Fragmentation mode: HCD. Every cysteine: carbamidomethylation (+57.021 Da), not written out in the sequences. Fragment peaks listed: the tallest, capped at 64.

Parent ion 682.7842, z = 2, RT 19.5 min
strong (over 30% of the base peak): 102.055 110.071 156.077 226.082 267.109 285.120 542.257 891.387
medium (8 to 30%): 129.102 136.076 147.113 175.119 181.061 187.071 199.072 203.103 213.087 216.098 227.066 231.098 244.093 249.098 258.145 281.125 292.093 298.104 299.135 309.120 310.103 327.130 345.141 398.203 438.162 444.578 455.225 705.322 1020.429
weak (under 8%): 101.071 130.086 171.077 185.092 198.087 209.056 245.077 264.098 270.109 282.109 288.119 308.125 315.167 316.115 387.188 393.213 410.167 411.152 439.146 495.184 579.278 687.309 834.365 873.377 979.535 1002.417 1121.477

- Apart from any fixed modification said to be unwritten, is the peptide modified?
  No, none.

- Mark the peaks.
  y1 156.077, y2 285.120, y3 398.203, y4 455.225, y5 542.257, y6 705.322, y7 834.365, y8 891.387, y9 1020.429, y10 1121.477, b2 244.093, b3 345.141, y2-H2O 267.109, y6-H2O 687.309, y8-H2O 873.377, y9-H2O 1002.417, b2-H2O 226.082, b2-NH3 227.066, b3-H2O 327.130, a1 102.055, a2 216.098, internal EG 187.071, internal TE-CO 203.103, internal TE-H2O 213.087, internal TE 231.098, internal SGI 258.145, internal TEG-H2O 270.109, internal TEG 288.119, internal EGE-H2O 298.104, internal YSG 308.125, internal EGE 316.115, internal SGIE 387.188, H immonium 110.071, Y immonium 136.076

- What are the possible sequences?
  ENTEGEYSGIEH - 99%

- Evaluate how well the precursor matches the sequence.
  Against the calculated m/z of 682.7837, the error is +0.8 ppm.